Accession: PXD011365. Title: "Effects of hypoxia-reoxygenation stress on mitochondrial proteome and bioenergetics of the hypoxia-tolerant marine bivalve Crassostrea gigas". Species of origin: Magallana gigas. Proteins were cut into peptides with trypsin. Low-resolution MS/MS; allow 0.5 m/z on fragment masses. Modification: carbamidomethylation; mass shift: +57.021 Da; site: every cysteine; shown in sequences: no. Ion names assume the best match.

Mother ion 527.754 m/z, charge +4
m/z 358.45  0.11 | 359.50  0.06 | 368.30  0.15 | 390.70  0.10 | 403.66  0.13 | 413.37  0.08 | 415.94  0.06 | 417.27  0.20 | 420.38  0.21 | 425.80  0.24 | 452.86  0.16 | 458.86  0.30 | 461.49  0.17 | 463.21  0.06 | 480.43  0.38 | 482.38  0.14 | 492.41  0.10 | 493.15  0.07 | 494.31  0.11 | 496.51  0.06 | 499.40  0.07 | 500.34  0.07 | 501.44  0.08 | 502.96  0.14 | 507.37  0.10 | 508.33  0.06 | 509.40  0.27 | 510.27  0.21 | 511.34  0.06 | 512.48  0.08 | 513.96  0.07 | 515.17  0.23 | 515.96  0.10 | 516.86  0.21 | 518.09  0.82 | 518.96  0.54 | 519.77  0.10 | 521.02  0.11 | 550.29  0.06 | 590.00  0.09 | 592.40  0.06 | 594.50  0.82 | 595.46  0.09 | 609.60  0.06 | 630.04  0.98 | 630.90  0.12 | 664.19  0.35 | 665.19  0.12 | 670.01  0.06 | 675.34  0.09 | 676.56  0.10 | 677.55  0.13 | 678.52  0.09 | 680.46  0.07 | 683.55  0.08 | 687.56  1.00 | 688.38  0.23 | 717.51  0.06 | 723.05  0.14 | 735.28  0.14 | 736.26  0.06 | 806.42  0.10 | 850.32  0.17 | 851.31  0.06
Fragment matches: 415.94: y7++; 480.43: y8++; 594.50: y10++; 630.04: y11++; 687.56: y12++; 723.05: y13++; 463.21: b3; 550.29: b4; 664.19: b5; 735.28: b6; 850.32: b7; 665.19: b5 isotope; 736.26: b6 isotope; 851.31: b7 isotope
Ranking:
- WM(ox)ESNADAEVEDLKAQKK (0.98)
Elemental formula: C89H142N24O33S | Calculated monoisotopic mass: 2106.9892 Da | Matched intensity: 38% | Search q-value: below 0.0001 | Order taken from the database: W1-E3, E9-V10, D12-K18